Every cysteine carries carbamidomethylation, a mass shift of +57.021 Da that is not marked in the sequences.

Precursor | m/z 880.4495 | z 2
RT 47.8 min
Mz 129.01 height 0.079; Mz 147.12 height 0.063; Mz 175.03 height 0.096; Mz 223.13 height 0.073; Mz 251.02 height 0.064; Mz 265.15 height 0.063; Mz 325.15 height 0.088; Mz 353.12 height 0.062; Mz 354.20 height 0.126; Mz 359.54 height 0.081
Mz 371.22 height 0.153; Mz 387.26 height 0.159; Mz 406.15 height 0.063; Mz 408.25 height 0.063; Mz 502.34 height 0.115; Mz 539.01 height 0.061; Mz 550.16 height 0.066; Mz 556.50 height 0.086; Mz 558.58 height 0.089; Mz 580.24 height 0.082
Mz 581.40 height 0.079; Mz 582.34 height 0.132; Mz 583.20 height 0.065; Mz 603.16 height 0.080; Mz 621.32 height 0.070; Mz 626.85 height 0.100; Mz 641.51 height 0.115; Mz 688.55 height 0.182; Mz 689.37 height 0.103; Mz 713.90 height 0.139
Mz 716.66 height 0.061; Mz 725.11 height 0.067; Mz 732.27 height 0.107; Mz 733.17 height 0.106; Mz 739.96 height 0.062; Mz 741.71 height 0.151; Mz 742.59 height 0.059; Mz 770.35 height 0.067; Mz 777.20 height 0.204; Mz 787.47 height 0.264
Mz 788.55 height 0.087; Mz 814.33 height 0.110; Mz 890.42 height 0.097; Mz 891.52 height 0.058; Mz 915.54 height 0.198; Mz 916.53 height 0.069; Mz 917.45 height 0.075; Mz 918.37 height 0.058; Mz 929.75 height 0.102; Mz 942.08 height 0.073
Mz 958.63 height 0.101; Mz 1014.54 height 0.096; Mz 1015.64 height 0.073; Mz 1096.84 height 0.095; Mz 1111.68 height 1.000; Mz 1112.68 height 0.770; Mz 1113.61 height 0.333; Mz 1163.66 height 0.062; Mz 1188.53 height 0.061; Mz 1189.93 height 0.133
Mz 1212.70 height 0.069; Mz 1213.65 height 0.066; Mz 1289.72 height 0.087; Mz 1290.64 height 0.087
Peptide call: DYPDGTPVQVSVDVIR (prob. 99%)
Modified residues: none; Elemental formula: C77H122N20O27; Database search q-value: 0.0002; Neutral mass: 1758.884 Da; Residues the ladder does not order: D1-Y2, P3-G5, S11-V12, V14-I15
Fragment ions: 175.03 = y1, 251.02 = a2, 387.26 = y3, 502.34 = y4, 556.50 = y10(2+), 621.32 = a6, 688.55 = y6, 689.37 = y6 iso1, 741.71 = y14(2+), 787.47 = y7, 788.55 = y7 iso1, 915.54 = y8, 916.53 = y8 iso1, 1014.54 = y9, 1015.64 = y9 iso1, 1111.68 = y10, 1112.68 = y10 iso1, 1212.70 = y11, 1213.65 = y11 iso1

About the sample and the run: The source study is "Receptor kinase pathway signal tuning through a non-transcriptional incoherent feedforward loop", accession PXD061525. This sample is of Arabidopsis thaliana origin. The sample: treatment: CLE45 peptide; material: roots; dose: 20 nM; time: 3 h treatment; extract: anti-GFP immunoprecipitate, gel lane 15-250 kDa. Proteins were proteolysed with trypsin. Which instrument? Orbitrap Fusion. MS2 resolution: low (0.5 m/z tolerance).